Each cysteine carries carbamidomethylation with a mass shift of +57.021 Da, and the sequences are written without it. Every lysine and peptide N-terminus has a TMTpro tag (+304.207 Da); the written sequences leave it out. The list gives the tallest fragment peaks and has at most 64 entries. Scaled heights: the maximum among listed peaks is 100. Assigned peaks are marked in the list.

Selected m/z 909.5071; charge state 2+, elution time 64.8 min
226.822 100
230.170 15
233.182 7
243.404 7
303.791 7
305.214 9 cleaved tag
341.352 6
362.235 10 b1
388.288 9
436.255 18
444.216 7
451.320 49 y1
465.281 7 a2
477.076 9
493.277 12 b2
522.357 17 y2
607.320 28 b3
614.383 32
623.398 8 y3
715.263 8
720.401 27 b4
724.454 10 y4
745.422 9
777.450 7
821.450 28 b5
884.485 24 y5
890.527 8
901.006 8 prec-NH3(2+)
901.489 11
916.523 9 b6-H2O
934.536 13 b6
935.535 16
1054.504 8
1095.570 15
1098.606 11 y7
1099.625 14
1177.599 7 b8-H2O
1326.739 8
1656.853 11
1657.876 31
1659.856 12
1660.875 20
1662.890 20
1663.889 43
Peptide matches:
1. GMNITICTTAK - confident, 99%
Mods: only the fixed ones
Elemental formula: C65[13C]14H138N16[15N]4O23S2
Backbone bonds with an ion: 10 of 10
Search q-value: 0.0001
Protein's organism: Bdellovibrio bacteriovorus
Order not shown by the fragments: none

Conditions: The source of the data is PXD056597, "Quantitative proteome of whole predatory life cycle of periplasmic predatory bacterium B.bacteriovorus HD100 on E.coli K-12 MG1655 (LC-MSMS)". Sampled organism(s): Bdellovibrio bacteriovorus HD100. The sample: strain: HD100 and K-12 MG1655; material: cell pellet; genotype: wild type; medium: Ca/HEPES buffer. The protease here was trypsin. The spectra were recorded on Orbitrap Fusion Lumos.